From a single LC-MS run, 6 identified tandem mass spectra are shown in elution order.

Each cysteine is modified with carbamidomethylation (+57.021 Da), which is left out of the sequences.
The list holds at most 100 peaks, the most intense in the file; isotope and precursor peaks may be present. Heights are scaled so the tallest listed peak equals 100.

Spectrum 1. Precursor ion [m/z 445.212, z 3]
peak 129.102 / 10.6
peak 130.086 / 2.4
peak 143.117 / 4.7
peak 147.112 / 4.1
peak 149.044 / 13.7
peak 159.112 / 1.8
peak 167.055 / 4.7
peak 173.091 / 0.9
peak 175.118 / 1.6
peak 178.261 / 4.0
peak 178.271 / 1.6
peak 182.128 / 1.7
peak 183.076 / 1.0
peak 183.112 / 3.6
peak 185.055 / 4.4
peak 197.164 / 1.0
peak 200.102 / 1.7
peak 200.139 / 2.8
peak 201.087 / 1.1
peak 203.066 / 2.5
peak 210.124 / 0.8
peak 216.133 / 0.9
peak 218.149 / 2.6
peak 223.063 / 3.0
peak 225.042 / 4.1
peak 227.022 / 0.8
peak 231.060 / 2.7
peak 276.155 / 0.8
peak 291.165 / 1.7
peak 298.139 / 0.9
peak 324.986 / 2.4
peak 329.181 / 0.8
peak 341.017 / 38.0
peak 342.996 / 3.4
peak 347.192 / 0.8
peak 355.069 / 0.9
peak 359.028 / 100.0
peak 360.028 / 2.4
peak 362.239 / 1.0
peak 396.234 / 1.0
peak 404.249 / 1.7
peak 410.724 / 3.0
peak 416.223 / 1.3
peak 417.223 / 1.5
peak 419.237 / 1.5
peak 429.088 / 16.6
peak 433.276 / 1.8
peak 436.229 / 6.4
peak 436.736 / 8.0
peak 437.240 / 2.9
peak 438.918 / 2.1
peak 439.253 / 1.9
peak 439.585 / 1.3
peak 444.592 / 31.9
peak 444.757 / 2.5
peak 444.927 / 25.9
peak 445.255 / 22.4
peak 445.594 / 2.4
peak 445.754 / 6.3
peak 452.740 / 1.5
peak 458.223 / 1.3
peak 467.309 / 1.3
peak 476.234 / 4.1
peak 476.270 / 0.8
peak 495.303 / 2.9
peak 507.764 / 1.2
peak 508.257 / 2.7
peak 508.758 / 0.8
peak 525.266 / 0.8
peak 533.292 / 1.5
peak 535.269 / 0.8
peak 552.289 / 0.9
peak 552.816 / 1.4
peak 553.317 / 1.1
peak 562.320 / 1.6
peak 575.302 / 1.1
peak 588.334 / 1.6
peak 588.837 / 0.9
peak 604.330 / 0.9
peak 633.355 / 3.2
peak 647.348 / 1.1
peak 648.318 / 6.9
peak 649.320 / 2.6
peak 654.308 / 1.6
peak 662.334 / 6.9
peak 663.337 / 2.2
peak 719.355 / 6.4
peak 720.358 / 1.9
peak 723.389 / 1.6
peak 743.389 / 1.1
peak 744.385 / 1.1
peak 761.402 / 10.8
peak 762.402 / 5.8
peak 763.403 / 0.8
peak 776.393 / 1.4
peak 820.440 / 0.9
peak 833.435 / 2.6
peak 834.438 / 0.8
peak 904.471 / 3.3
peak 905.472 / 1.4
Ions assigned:
147.112: y1
362.239: y3
433.276: y4
562.320: y5
633.355: y6
833.435: y8
417.223: y8^2
904.471: y9
452.740: y9^2
552.289: y11^2
231.060: b2
129.102: y1-H2O
130.086: y1-NH3
507.764: y10-H2O^2
508.257: y10-NH3^2
203.066: a2
508.758: y10-NH3^2 M+1
834.438: y8 M+1
905.472: y9 M+1
Proposed peptide: DDAQAAEAEASKK
Match confidence: good, 90%
Could also be: n/a
Another precursor seems to contribute: KLDELGSK, charge 2, m/z 445.25; its peaks: y3 291.165, y4 404.249, y5 533.292, y6 648.318, b7 743.389, y7 761.402

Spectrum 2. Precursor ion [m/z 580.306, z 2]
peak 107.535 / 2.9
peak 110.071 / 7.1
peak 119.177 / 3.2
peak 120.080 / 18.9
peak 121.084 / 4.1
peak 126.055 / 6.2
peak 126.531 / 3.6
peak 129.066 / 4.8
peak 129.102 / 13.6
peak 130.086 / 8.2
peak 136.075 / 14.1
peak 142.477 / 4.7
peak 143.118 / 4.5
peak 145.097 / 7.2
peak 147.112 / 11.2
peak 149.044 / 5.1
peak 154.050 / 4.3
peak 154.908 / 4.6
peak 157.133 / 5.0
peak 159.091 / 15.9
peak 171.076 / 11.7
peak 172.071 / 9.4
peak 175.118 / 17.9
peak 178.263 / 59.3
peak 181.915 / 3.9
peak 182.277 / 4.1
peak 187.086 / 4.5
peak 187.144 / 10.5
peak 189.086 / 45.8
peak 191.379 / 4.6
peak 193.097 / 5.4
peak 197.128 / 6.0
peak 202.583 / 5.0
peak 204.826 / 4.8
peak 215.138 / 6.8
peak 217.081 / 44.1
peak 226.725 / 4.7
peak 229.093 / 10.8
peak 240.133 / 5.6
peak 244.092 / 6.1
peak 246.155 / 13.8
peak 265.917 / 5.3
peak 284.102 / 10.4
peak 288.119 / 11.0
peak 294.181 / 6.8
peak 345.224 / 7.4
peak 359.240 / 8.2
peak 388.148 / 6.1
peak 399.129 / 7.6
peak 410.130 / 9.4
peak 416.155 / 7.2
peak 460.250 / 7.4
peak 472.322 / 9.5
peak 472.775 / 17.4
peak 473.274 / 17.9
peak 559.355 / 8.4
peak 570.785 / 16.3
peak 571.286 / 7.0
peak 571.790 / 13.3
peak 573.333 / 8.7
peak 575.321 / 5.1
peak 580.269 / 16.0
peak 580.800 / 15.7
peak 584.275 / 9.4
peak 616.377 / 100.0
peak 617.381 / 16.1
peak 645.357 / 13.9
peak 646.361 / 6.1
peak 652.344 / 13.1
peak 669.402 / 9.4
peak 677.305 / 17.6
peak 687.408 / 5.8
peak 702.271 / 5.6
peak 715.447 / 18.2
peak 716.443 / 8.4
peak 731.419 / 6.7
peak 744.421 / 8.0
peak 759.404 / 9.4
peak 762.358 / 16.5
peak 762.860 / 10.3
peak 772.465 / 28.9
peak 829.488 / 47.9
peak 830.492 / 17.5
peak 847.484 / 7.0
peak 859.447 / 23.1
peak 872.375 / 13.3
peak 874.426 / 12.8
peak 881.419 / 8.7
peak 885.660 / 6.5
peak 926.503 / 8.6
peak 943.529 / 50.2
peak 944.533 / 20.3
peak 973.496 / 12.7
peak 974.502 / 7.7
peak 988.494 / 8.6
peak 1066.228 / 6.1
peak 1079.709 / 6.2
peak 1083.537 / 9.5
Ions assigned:
175.118: y1
246.155: y2
359.240: y3
472.322: y4
559.355: y5
616.377: y6
715.447: y7
772.465: y8
829.488: y9
943.529: y10
217.081: b2
388.148: b4
926.503: y10-NH3
189.086: a2
229.093: internal NGG
617.381: y6 M+1
830.492: y9 M+1
944.533: y10 M+1
Proposed peptide: SENGGVGSLLAR
Match confidence: firm, 99%
Could also be: n/a

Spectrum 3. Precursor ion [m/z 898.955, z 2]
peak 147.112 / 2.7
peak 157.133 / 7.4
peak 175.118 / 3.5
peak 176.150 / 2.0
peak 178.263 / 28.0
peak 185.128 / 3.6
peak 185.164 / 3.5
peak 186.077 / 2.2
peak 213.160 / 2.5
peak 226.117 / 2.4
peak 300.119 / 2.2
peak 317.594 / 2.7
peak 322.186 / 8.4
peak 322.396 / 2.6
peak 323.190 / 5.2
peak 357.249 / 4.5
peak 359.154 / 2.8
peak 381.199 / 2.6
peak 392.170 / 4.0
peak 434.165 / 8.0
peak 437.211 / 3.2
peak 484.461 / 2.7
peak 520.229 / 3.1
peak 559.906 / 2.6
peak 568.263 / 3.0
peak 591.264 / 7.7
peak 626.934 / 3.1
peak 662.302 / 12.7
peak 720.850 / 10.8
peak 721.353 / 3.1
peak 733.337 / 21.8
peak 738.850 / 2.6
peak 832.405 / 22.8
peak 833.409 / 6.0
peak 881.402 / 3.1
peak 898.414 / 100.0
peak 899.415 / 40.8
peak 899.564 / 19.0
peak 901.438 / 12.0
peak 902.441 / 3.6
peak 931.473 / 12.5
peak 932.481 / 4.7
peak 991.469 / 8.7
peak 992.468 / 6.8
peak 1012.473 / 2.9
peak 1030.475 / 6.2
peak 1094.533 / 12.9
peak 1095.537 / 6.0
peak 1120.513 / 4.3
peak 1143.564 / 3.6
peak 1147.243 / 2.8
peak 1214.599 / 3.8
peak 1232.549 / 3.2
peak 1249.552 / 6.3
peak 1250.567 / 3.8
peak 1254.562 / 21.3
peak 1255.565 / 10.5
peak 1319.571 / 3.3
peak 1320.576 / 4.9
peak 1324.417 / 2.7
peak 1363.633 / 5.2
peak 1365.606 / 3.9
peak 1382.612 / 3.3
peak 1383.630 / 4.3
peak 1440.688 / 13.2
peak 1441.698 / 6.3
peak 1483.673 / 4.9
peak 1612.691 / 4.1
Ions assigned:
147.112: y1
568.263: y4
901.438: y7
1030.475: y8
1143.564: y9
1214.599: y10
1440.688: y12
720.850: y12^2
213.160: b2
1012.473: y8-H2O
185.164: a2
721.353: y12^2 M+1
902.441: y7 M+1
1441.698: y12 M+1
Proposed peptide: VLGSPEALEPVHYEEK
Match confidence: firm, 99%
Could also be: n/a

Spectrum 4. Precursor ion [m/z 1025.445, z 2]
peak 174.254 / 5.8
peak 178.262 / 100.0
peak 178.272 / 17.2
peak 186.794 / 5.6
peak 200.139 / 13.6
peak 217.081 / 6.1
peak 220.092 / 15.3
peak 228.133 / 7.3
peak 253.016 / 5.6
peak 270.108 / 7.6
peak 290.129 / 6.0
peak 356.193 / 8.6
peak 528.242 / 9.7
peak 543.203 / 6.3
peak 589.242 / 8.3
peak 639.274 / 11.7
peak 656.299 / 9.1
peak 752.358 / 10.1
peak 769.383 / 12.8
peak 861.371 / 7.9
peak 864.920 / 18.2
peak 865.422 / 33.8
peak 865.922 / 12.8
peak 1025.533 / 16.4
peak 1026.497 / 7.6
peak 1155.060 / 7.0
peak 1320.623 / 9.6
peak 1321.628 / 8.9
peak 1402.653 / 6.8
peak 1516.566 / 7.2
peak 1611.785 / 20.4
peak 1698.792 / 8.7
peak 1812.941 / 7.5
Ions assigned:
220.092: y2
228.133: b2
356.193: b3
528.242: b5
656.299: b6
769.383: b7
639.274: b6-NH3
752.358: b7-NH3
200.139: a2
Proposed peptide: NLQDGQISDTGDLGEDTASN
Match confidence: good, 90%
Could also be: n/a

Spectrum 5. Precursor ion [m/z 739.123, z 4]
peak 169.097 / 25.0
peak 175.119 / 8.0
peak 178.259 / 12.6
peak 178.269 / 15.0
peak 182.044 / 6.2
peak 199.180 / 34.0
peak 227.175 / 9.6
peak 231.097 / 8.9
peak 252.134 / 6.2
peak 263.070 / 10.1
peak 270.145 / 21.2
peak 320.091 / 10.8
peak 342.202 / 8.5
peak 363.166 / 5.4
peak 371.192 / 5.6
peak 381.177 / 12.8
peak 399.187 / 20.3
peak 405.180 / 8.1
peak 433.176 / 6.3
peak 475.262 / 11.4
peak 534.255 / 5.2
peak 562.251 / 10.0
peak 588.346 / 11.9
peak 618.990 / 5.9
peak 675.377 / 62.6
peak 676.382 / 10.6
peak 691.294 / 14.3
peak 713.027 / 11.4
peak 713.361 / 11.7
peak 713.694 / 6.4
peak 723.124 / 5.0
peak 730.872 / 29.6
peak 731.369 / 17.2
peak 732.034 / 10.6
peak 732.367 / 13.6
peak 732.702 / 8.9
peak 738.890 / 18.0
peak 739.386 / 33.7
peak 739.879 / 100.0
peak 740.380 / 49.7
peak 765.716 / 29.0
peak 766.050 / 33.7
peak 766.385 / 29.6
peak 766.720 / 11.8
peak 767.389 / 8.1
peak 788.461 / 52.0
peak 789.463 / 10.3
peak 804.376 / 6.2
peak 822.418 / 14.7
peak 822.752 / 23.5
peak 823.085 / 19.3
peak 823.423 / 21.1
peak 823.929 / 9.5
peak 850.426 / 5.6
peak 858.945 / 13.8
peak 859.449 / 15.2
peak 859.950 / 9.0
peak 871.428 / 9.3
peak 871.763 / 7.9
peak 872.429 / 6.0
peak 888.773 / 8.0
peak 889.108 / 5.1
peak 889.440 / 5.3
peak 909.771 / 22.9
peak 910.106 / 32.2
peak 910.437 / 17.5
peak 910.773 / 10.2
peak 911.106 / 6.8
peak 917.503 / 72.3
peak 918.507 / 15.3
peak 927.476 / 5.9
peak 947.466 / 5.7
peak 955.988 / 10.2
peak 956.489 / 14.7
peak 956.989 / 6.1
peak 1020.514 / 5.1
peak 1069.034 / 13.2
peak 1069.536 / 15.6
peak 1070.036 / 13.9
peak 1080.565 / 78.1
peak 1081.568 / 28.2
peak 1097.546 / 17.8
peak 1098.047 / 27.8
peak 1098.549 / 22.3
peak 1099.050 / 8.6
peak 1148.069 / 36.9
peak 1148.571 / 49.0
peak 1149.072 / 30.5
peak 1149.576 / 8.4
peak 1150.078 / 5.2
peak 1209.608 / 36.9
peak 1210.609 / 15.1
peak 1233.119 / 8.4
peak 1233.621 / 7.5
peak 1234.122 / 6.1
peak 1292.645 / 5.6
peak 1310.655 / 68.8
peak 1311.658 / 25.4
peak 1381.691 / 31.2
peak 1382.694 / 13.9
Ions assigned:
175.119: y1
858.945: y15^2
927.476: y16^2
955.988: y17^2
1020.514: y18^2
1069.034: y19^2
713.027: y19^3
1097.546: y20^2
732.034: y20^3
1148.069: y21^2
765.716: y21^3
1233.119: y23^2
822.418: y23^3
871.428: y24^3
909.771: y25^3
947.466: y26^3
227.175: b2
342.202: b3
475.262: y4-NH3
199.180: a2
723.124: p-CH4SO^4
320.091: internal DM[+15.9949]G
371.192: internal AEAV
433.176: internal LDM[+15.9949]G
713.361: y19^3 M+1
713.694: y19^3 M+2
732.367: y20^3 M+1
732.702: y20^3 M+2
766.050: y21^3 M+1
766.385: y21^3 M+2
766.720: y21^3 M+3
822.752: y23^3 M+1
823.085: y23^3 M+2
823.423: y23^3 M+3
859.449: y15^2 M+1
859.950: y15^2 M+2
871.763: y24^3 M+1
910.106: y25^3 M+1
910.437: y25^3 M+2
910.773: y25^3 M+3
956.489: y17^2 M+1
956.989: y17^2 M+2
1069.536: y19^2 M+1
1070.036: y19^2 M+2
1098.047: y20^2 M+1
1098.549: y20^2 M+2
1099.050: y20^2 M+3
1148.571: y21^2 M+1
1149.072: y21^2 M+2
1149.576: y21^2 M+3
1233.621: y23^2 M+1
1234.122: y23^2 M+2
Proposed peptide: ILDM[+15.9949]GITGPEGHALSRPEELEAEAVFR
Match confidence: firm, 99%
Could also be: n/a

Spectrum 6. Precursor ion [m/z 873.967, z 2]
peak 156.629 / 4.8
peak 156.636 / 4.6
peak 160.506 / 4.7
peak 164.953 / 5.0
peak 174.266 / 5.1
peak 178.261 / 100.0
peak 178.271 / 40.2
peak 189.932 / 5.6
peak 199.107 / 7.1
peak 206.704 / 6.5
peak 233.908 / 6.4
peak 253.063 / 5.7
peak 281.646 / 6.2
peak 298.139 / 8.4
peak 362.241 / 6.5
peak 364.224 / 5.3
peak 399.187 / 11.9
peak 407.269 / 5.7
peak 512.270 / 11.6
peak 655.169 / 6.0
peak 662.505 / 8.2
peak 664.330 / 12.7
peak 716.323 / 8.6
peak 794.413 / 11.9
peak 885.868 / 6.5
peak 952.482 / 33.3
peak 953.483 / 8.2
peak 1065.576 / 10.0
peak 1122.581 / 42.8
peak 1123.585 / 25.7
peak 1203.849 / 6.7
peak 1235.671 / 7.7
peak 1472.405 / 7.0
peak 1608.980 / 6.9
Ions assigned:
407.269: y3
1122.581: y10
1235.671: y11
199.107: b2
399.187: b4
512.270: b5
298.139: internal PEA
1123.585: y10 M+1
Proposed peptide: TPEALLPFAEAEAFLK
Match confidence: good, 90%
Could also be: n/a

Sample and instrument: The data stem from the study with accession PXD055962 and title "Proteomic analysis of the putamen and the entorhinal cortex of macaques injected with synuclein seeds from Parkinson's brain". Recorded for this sample: organism: Papio (baboon). Peptides were produced with trypsin as the protease. Fragment spectra were generated by HCD and measured on Orbitrap Fusion Lumos.